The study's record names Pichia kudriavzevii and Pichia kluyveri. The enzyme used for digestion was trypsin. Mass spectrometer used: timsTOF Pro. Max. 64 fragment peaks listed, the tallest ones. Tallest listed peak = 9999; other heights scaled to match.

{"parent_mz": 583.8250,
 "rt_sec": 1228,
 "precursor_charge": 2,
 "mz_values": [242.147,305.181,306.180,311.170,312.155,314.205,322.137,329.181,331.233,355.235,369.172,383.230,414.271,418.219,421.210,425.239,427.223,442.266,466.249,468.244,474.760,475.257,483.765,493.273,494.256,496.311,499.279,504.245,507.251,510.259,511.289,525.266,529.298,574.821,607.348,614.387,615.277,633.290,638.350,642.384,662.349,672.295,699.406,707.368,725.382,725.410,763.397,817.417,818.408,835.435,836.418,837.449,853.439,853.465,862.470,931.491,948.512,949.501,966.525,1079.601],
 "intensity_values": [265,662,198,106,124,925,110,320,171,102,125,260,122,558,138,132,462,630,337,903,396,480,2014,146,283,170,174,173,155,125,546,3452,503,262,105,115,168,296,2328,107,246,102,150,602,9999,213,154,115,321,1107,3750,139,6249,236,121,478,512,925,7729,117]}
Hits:
1) SILQSLGYTGK	99%
Molecular formula: C52H87N13O17 | Precursor error: +1.0 ppm | Explained intensity: 91% | Bond coverage: 8 of 10 | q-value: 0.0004 | Measured neutral mass: 1165.635 Da
Annotation: 305.181 [y3], 468.244 [y4], 525.266 [y5], 638.350 [y6], 725.382 [y7], 853.439 [y8], 427.223 [y8++], 966.525 [y9], 483.765 [y9++], 1079.601 [y10], 314.205 [b3], 442.266 [b4], 529.298 [b5], 642.384 [b6], 699.406 [b7], 862.470 [b8], 507.251 [y5-H2O], 707.368 [y7-H2O], 835.435 [y8-H2O], 836.418 [y8-NH3], 418.219 [y8-H2O++], 948.512 [y9-H2O], 949.501 [y9-NH3], 474.760 [y9-H2O++], 475.257 [y9-NH3++], 425.239 [b4-NH3], 511.289 [b5-H2O], 414.271 [a4], 614.387 [a6], 574.821 [prec-H2O++], 242.147 [internal LQ], 311.170 [internal LQS-H2O], 322.137 [internal GYT], 329.181 [internal LQS], 355.235 [internal ILQ], 421.210 [internal SLGY]